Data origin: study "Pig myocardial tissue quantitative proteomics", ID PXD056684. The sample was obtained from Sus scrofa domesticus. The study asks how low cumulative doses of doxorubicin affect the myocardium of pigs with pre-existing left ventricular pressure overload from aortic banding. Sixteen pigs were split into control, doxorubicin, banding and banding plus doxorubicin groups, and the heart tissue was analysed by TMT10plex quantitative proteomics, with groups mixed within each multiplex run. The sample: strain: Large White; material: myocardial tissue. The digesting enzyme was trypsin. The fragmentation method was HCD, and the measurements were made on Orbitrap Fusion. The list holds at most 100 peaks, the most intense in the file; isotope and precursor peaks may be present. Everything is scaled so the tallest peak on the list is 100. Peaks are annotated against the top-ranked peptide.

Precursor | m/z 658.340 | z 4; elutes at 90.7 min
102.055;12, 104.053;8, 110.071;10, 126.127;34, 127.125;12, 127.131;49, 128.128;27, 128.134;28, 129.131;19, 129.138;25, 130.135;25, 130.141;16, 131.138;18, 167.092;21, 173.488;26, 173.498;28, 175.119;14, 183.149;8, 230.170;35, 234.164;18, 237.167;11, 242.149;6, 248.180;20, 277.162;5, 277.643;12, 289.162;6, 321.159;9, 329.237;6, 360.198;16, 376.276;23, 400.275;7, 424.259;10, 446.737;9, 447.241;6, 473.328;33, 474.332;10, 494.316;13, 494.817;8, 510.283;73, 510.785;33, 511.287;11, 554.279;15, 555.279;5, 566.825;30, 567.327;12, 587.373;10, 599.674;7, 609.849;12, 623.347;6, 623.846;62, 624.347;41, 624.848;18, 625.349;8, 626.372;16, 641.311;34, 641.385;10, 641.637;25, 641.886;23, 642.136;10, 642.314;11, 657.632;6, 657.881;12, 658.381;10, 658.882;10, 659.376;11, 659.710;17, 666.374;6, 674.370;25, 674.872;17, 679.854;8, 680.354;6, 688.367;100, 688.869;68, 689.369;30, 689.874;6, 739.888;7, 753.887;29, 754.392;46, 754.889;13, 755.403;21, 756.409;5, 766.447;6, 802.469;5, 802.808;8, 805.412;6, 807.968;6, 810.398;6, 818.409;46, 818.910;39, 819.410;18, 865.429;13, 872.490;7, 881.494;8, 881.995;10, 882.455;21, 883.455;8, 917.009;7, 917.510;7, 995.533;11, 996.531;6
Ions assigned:
175.119,y1
289.162,y2
360.198,y3
554.279,y4
277.643,y4^2
641.311,y5
321.159,y5^2
754.392,y6
882.455,y7
995.533,y8
424.259,b3^2
510.283,b5^2
566.825,b6^2
623.846,b7^2
688.367,b8^2
753.887,b9^2
818.409,b10^2
865.429,y7-NH3
679.854,b8-NH3^2
242.149,IQ internal
102.055,Imm-E
104.053,Imm-M
110.071,Imm-H
230.170,whole tag
126.127,reporter
127.125,reporter
127.131,reporter
128.128,reporter
128.134,reporter
129.131,reporter
129.138,reporter
130.135,reporter
130.141,reporter
131.138,reporter
510.785,b5^2 M+1
511.287,b5^2 M+2
555.279,y4 M+1
567.327,b6^2 M+1
624.347,b7^2 M+1
624.848,b7^2 M+2
625.349,b7^2 M+3
680.354,b8-NH3^2 M+1
688.869,b8^2 M+1
689.369,b8^2 M+2
689.874,b8^2 M+3
818.910,b10^2 M+1
819.410,b10^2 M+2
883.455,y7 M+1
996.531,y8 M+1
First choice: (tmt)-K(tmt)MEGDLNEMEIQLSH(cam)ANR 0.90
PTMs: a TMT 6/10/11-plex tag on the N-terminus, a TMT 6/10/11-plex tag on K1 and carbamidomethylation on H15; Molecular formula: C104[13C]8H186N30[15N]2O36S2; Precursor neutral mass: 2629.331 Da; Residues the ladder does not order: K1-E3, G4-D5